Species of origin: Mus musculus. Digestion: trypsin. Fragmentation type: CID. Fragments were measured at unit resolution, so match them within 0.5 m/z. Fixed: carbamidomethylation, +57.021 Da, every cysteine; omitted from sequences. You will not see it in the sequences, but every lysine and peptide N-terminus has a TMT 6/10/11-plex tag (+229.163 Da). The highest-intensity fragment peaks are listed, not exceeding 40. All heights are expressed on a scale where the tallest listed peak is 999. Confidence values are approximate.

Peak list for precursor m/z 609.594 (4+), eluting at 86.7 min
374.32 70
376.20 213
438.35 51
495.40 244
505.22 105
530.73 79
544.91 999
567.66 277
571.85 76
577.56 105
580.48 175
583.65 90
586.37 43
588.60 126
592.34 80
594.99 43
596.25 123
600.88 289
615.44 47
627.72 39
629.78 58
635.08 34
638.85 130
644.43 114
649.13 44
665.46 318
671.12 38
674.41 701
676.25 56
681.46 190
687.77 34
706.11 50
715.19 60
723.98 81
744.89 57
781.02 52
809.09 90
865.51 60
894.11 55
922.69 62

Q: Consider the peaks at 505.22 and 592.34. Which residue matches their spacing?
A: The gap is 87.12, which matches serine (S), residue mass 87.03.

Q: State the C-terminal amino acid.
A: Lysine, K.

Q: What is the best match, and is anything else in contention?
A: SVFIAQNVASLQELGGSEK (99%)

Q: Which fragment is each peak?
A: y1 at 376.20, b7²⁺ at 495.40, y2 at 505.22, b8²⁺ at 544.91, b9²⁺ at 580.48, y3 at 592.34, y10²⁺ at 638.85, y11-H2O²⁺ at 665.46, y11²⁺ at 674.41, b4 at 676.25, y12²⁺ at 723.98, y13²⁺ at 781.02, b13²⁺ at 809.09, b14²⁺ at 865.51, b15²⁺ at 894.11, b16²⁺ at 922.69

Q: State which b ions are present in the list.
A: b4, b7, b8, b9, b13, b14, b15 and b16.

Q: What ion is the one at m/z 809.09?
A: The ion b13²⁺ gives the peak at m/z 809.09; it corresponds to the first 13 residues (SVFIAQNVASLQE), charge 2+.

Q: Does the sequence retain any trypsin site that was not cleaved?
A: No.

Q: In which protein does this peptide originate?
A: E3 ubiquitin-protein ligase UBR4 (Ubr4, A2AN08), residues 237 to 255.